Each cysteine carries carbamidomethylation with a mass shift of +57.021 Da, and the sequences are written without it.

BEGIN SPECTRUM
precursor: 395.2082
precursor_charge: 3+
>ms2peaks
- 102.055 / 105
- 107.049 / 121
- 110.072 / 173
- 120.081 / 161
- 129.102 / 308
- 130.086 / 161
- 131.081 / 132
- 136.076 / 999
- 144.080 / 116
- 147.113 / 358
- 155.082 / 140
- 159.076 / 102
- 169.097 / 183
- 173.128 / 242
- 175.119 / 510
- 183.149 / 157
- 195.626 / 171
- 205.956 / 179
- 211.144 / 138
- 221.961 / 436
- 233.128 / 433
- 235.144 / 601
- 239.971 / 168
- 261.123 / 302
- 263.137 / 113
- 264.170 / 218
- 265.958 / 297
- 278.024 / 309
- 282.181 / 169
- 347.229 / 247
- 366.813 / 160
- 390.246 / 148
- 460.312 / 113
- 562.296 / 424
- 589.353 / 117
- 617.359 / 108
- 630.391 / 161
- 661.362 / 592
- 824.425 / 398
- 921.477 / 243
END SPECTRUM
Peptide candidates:
1) YVPYVGDSKR | 99%
Mods: none
Molecular formula: C54H82N14O16
Bond coverage: 6 of 9
What each peak is:
| m/z | ion |
|---|---|
| 136.076 | imm Y |
| 175.119 | y1 |
| 195.626 | y3++ |
| 233.128 | PY-CO internal |
| 235.144 | a2 |
| 261.123 | PY internal |
| 263.137 | b2 |
| 390.246 | y3 |
| 562.296 | y5 |
| 661.362 | y6 |
| 824.425 | y7 |
| 921.477 | y8 |

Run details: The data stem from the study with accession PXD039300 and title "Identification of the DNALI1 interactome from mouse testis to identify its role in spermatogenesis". Sampled organism(s): Mus musculus. Sample conditions: material: testis; genotype: Dnali1 knockout; treatment: anti-DNALI1 immunoprecipitation; extract: anti-DNALI1 immunoprecipitate; method: Orbitrap Fusion HCD DDA. The sample was digested using trypsin. Multiply charged fragments may be listed at their singly charged m/z, since the data were charge-deconvoluted.